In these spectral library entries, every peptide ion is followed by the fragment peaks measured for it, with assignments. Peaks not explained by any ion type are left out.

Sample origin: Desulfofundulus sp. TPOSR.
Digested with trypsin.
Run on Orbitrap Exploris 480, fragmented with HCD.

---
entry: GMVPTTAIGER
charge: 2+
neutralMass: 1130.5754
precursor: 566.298
peak_list:
- [844.457, 100, "y8+"]
- [422.732, 42, "y8++"]
- [189.070, 35, "b2+"]
- [646.354, 23, "y6+"]
- [747.403, 22, "y7+"]
- [161.075, 15, "a2+"]
- [171.114, 10, "int(IG)"]
- [545.306, 9, "y5+"]
- [143.119, 8, "int(IG-CO)"]
- [199.108, 7, "int(PT)"]
- [175.121, 6, "y1+"]
- [474.270, 6, "y4+"]
- [361.185, 4, "y3+"]
- [288.139, 4, "b3+"]
- [413.729, 4, "y8-H2O++"]
- [472.268, 4, "y9++"]
- [826.444, 3, "y8-H2O+"]
- [282.147, 2, "int(PTT-H2O)"]
- [300.159, 2, "int(PTT)"]
- [729.394, 2, "y7-H2O+"]
- [371.192, 2, "int(PTTA)"]
- [484.279, 2, "int(PTTAI)"]
Probability correct: 99%